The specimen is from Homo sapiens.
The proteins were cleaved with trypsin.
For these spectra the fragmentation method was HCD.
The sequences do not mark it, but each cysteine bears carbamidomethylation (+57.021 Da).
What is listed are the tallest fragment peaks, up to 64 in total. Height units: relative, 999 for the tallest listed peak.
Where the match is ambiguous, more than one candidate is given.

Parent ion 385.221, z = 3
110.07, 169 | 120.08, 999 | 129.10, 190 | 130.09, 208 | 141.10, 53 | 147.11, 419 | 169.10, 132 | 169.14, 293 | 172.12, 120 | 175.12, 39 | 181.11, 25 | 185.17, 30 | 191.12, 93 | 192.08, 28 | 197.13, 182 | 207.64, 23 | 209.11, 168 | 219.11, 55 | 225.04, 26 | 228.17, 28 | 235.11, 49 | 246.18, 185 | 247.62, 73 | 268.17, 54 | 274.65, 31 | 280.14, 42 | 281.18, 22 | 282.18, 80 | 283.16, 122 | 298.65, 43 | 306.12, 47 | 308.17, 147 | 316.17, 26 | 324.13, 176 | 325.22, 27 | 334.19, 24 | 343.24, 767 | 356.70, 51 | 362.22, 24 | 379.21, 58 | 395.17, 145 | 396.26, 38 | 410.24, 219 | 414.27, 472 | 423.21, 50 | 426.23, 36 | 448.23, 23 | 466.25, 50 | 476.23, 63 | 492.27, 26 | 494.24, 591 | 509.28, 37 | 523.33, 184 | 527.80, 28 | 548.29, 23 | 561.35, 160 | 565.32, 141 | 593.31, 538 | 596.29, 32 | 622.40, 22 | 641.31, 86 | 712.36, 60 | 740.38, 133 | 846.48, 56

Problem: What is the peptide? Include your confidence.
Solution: VAHADVFAPVK (99%)

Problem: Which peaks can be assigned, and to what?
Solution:
147.11,y1
246.18,y2
343.24,y3
172.12,y3++
414.27,y4
207.64,y4++
561.35,y5
281.18,y5++
846.48,y8
492.27,y9++
527.80,y10++
308.17,b3
379.21,b4
494.24,b5
247.62,b5++
593.31,b6
740.38,b7
129.10,y1-H2O
130.09,y1-NH3
228.17,y2-H2O
325.22,y3-H2O
396.26,y4-H2O
476.23,b5-H2O
466.25,a5
565.32,a6
141.10,internal AP-CO
169.10,internal AP
169.14,internal PV-CO
181.11,internal AH-CO
191.12,internal FA-CO
197.13,internal PV
209.11,internal AH
219.11,internal FA
268.17,internal APV
280.14,internal AHA
316.17,internal FAP
324.13,internal HAD
395.17,internal AHAD
110.07,immonium H
120.08,immonium F

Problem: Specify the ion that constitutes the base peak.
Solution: At m/z 120.08 the ion is immonium F, which denotes the immonium ion of phenylalanine.

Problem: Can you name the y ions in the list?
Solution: y1, y2, y3, y4, y5, y8, y9 and y10.

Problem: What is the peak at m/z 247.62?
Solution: The peak at m/z 247.62 comes from b5++, that is, the first 5 residues (VAHAD), charge 2+.